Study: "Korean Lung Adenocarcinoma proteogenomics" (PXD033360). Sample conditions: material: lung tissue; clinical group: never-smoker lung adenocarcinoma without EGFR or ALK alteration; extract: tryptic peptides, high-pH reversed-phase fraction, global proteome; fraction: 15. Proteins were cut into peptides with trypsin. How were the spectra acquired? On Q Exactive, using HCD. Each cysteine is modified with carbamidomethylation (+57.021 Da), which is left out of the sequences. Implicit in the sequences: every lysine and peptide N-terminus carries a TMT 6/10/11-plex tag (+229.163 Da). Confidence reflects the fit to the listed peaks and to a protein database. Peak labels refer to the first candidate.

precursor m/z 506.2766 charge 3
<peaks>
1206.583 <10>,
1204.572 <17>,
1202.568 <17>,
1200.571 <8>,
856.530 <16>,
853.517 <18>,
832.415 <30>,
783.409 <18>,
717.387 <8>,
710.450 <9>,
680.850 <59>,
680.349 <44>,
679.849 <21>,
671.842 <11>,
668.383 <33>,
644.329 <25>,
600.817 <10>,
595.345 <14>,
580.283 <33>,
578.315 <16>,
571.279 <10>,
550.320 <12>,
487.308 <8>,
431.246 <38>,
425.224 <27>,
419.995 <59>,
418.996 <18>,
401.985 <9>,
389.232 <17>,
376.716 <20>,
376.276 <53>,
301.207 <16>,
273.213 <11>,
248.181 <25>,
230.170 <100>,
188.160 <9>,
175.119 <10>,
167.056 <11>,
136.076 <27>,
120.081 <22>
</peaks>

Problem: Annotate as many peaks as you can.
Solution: y1 376.276 | y3 668.383 | y4 783.409 | y8²⁺ 600.817 | b3 431.246 | b4 578.315 | b6²⁺ 425.224 | b8²⁺ 571.279 | y2-H2O 487.308 | b5-NH3 717.387 | b6-NH3 832.415 | a4 550.320 | F immonium 120.081 | Y immonium 136.076 | whole tag 230.170

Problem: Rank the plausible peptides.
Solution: SGGFRDYEK
Reliability: high

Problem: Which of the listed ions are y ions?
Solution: y1, y3, y4 and y8.

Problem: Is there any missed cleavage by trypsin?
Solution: 1 missed, following R5.

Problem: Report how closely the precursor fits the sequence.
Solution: Calculation gives m/z 506.2769, hence an error of -0.5 ppm.

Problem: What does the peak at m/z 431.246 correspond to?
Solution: The ion b3 gives the peak at m/z 431.246; it corresponds to the first 3 residues (SGG), charge 1+.